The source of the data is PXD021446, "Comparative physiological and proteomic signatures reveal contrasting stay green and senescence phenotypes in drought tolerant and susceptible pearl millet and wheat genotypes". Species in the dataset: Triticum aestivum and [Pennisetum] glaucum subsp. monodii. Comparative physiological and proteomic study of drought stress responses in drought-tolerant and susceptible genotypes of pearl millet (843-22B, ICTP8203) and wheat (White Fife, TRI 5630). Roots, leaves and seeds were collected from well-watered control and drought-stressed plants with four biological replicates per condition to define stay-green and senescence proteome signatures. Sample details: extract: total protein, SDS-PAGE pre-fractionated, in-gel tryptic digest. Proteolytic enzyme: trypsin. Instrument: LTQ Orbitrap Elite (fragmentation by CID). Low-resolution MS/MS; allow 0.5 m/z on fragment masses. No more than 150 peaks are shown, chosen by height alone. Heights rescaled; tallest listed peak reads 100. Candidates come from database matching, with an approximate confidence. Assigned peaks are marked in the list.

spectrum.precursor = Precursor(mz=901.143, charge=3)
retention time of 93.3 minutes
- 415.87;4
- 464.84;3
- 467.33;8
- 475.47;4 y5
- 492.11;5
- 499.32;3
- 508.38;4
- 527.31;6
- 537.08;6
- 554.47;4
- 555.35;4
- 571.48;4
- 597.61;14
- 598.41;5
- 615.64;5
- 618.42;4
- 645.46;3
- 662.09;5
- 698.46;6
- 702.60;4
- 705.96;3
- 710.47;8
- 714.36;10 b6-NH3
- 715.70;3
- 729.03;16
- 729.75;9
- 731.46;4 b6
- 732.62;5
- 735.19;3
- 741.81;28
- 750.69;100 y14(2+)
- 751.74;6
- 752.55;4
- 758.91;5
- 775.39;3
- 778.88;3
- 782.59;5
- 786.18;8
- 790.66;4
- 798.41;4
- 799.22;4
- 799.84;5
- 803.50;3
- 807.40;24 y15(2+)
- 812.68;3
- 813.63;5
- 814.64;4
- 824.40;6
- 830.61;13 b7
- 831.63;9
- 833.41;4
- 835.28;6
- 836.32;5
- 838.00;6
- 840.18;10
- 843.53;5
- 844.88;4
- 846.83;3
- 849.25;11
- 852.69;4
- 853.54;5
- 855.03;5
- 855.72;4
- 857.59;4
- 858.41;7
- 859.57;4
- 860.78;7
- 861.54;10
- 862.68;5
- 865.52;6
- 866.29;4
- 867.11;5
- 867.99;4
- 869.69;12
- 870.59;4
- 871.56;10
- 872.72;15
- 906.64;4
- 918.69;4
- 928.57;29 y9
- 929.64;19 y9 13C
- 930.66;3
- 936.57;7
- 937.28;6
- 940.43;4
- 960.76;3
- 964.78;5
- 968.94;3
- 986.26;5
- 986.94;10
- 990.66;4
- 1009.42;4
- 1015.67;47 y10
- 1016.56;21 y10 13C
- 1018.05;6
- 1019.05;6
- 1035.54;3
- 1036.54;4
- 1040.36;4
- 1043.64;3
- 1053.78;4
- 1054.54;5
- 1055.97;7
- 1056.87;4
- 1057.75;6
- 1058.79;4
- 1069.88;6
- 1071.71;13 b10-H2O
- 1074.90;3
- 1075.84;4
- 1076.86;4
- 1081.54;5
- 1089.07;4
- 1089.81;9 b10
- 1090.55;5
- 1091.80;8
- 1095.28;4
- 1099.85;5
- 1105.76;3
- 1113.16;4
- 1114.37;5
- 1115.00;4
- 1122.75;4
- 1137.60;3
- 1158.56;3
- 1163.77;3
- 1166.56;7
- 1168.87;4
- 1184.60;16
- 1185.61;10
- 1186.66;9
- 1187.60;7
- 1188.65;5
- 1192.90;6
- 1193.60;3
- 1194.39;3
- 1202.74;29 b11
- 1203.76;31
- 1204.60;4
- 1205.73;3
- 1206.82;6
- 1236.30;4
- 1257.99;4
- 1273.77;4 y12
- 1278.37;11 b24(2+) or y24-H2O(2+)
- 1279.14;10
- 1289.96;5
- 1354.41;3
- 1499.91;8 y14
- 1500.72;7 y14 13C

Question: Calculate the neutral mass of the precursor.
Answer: In daltons, 2700.407, from (m/z − 1.00728) × 3.

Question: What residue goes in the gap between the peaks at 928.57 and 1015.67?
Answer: Difference 87.10, in line with serine (S) (residue mass 87.03).

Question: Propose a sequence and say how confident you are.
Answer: QFIDQVVSTALPESK(+43.01)SPEQVSAAVK, 0.90

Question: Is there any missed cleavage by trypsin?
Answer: It has none.